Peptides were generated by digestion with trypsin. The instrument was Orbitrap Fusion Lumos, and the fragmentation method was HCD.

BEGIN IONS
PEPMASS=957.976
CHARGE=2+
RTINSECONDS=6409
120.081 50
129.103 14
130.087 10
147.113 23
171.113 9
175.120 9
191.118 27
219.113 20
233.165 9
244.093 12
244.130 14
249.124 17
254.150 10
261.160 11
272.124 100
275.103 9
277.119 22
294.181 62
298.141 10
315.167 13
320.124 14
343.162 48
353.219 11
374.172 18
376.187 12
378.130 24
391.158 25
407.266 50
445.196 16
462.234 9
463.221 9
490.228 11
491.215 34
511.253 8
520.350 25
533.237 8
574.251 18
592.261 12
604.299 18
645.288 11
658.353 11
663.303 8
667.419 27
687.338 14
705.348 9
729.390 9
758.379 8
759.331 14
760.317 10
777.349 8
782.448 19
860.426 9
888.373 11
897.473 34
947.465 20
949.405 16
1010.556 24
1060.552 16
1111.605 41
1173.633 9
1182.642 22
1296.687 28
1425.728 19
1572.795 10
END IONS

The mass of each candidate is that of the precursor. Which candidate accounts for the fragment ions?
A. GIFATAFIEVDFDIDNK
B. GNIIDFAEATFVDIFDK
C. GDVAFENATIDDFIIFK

Choice C (GDVAFENATIDDFIIFK). Matched b and y ions per candidate: 5 for A, 2 for B and 16 for C.

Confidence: 99%
Ions assigned:
272.124: b3
294.181: y2
120.081: immonium F
407.266: y3
343.162: b4
1111.605: y9
897.473: y7
491.215: internal IDDF
1296.687: y11
191.118: internal AF-CO
667.419: y5
520.350: y4
1010.556: y8
378.130: internal DDF
147.113: y1
1182.642: y10
277.119: internal FE
219.113: internal AF
782.448: y6
1425.728: y12
249.124: internal FE-CO
445.196: internal TIDD
129.103: y1-H2O
244.130: a3
315.167: a4
244.093: internal EN
376.187: internal DFI
888.373: b9-NH3
261.160: internal FI
490.228: b5
1572.795: y13
130.087: y1-NH3
233.165: internal FI-CO
462.234: a5
171.113: internal VA